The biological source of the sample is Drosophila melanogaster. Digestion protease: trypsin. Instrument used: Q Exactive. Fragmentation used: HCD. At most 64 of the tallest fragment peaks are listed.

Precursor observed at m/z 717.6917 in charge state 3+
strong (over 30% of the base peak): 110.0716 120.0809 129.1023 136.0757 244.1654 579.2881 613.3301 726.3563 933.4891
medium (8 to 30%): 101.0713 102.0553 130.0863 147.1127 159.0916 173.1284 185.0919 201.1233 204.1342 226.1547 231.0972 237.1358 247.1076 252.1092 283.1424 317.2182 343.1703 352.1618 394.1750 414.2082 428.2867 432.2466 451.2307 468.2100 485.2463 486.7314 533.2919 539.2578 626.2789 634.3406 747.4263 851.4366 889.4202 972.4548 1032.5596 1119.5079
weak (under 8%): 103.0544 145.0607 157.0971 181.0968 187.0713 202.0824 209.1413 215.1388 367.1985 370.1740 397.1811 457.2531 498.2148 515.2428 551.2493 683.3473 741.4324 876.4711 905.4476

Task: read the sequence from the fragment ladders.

From precursor m/z 717.6917 and charge 3+, the neutral mass comes to 2150.053 Da.

Reading the y ions from the C-terminus, with water plus a proton (19.018) as the start:
y1 147.1127: +128.0949 = K
y2 204.1342: +57.0215 = G
y3 317.2182: +113.0840 = L/I
y4 432.2466: +115.0284 = D
y5 533.2919: +101.0453 = T
y6 634.3406: +101.0487 = T
y7 747.4263: +113.0857 = L/I
y8 876.4711: +129.0448 = E
y9 933.4891: +57.0180 = G
y10 1032.5596: +99.0705 = V
From the last y ion up to MH+: 1118.50 = a stretch that the mass alone does not identify

The b series goes from the N-terminus, and its starting value is a proton (1.007):
b2 237.1358: +236.1285 = a gap that fits H + V (order open)
b3 352.1618: +115.0260 = D
b4 451.2307: +99.0689 = V
b5 579.2881: +128.0574 = Q
b6 726.3563: +147.0682 = F
b7 889.4202: +163.0639 = Y
b9 1119.5079: +230.0877 = a gap that fits E + T (order open)

The steps fix <236.1285>DVQFY<230.0877>VGELTTDLGK, where a mass stands for residues that they leave open. Leu and Ile weigh the same, so both are written L.

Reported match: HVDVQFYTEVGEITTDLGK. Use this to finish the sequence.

Gap 236.1285 -> HV (236.127)
Gap 230.0877 -> TE (230.090)
Peptide mass: 2150.053 Da (calculated).

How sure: 99%
Peaks accounted for: imm F = 120.0809, imm Y = 136.0757, imm H = 110.0716, y1-H2O = 129.1023, b6 = 726.3563, b5 = 579.2881, y9 = 933.4891, y1 = 147.1127, y6 = 634.3406, imm E = 102.0553, y3 = 317.2182, y2 = 204.1342, b9 = 1119.5079, imm Q = 101.0713, b4 = 451.2307, b2 = 237.1358, y5 = 533.2919, y1-NH3 = 130.0863, b7 = 889.4202, y7 = 747.4263, b8-H2O = 972.4548, y4 = 432.2466, b8-H2O²⁺ = 486.7314, b3 = 352.1618, TE internal = 231.0972, y10 = 1032.5596, a2 = 209.1413, GE internal = 187.0713, IT internal = 215.1388, b9-H2O²⁺ = 551.2493, VG internal = 157.0971, y8 = 876.4711